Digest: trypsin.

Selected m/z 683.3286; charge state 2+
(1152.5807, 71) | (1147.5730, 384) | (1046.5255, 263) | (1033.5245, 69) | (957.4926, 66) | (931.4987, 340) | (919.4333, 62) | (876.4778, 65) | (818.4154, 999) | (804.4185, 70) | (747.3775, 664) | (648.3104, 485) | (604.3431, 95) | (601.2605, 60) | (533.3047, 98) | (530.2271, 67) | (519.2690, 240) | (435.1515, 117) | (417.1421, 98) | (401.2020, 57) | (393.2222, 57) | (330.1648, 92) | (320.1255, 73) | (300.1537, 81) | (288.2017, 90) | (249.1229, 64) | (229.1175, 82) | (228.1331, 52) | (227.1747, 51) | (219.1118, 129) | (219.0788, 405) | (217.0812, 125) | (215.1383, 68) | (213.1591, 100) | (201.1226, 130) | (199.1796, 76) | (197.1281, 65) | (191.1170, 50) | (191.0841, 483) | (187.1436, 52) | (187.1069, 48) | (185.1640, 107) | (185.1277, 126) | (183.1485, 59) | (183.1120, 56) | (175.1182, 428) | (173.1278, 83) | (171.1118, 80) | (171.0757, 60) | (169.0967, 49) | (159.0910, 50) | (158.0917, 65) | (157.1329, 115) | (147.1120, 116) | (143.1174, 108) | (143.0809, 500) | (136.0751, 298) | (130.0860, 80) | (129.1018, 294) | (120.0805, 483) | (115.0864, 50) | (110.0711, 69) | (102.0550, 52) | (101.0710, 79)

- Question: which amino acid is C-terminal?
  The residue is arginine (R).

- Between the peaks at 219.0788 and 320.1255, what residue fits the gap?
  The spacing of 101.0467 matches threonine (T), whose residue mass is 101.0477.

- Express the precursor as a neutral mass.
  Mass (neutral) 1364.643 Da, computed as (m/z − 1.00728) × 2.

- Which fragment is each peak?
  102.0550 = E immonium, 143.1174 = internal AV-28, 157.1329 = internal LA-28, 158.0917 = y1-17, 171.1118 = internal AV, 175.1182 = y1, 185.1277 = internal LA, 191.0841 = a2, 201.1226 = internal DL-28, 217.0812 = internal TD, 219.0788 = b2, 229.1175 = internal DL, 288.2017 = y2, 300.1537 = internal DLA, 320.1255 = b3, 330.1648 = internal TDL, 401.2020 = y7-17(2+), 417.1421 = b4-18, 435.1515 = b4, 519.2690 = y4, 530.2271 = b5-18, 601.2605 = b6-18, 648.3104 = y5, 747.3775 = y6, 818.4154 = y7, 931.4987 = y8, 1046.5255 = y9, 1147.5730 = y10

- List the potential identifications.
  SMTDLAVEC(+57.02)ALR
Certainty: confident
Alternatives: none

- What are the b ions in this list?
  b2, b3 and b4.

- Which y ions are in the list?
  y1, y2, y4, y5, y6, y7, y8, y9 and y10.

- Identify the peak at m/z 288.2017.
  The annotation at m/z 288.2017 is y2, which stands for the last 2 residues (LR), charge 1+.